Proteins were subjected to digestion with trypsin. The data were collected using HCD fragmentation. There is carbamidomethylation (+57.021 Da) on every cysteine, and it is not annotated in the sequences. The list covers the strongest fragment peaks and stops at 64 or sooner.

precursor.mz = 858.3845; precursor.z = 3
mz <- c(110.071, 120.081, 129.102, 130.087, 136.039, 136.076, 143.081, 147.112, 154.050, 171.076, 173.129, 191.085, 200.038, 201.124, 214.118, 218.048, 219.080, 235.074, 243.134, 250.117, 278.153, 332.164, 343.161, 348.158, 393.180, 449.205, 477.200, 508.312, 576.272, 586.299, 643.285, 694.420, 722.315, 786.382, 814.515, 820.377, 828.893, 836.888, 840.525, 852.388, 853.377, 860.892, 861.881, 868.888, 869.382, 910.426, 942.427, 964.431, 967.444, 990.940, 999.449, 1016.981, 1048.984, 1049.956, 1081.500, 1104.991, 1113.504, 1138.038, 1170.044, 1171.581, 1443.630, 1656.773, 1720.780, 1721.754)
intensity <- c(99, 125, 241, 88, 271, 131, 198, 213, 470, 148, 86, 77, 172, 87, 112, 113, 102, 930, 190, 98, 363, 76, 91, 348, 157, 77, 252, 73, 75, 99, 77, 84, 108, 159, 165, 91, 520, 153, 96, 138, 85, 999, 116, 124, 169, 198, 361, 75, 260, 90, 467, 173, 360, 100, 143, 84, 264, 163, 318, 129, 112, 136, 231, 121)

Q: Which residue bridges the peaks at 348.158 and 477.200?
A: The gap is 129.042, which matches glutamate (E), residue mass 129.043.

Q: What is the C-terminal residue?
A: Lysine, written K.

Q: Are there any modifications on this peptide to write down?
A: Yes, the peptide bears oxidation on M2 and oxidation on M9.

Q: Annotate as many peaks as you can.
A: 147.112 -> y1, 278.153 -> y2, 393.180 -> y3, 964.431 -> y7, 1720.780 -> y14, 860.892 -> y14++, 942.427 -> y15++, 999.449 -> y16++, 1048.984 -> y17++, 1113.504 -> y18++, 1170.044 -> y19++, 235.074 -> b2, 348.158 -> b3, 477.200 -> b4, 576.272 -> b5, 853.377 -> b7, 129.102 -> y1-H2O, 130.087 -> y1-NH3, 1656.773 -> y14-CH4SO, 828.893 -> y14-CH4SO++, 910.426 -> y15-CH4SO++, 967.444 -> y16-CH4SO++, 990.940 -> y16-NH3++, 1016.981 -> y17-CH4SO++, 1081.500 -> y18-CH4SO++, 1104.991 -> y18-NH3++, 1138.038 -> y19-CH4SO++, 171.076 -> b2-CH4SO, 449.205 -> a4, 852.388 -> precursor-H2O+++, 214.118 -> VN internal, 243.134 -> LE internal, 343.161 -> EVN internal, 136.076 -> Y immonium

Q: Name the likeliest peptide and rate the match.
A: SM(+15.99)LEVNYPM(+15.99)ENGIVRNWDDMK
Posterior probability: 99%
Other contenders: nothing close

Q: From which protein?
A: Actin-related protein 2 (ACTR2, P61160, Homo sapiens), residues 66 to 86; it is shared, with other genes numbering 1.

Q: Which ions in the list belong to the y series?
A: y1, y2, y3, y7, y14, y15, y16, y17, y18 and y19.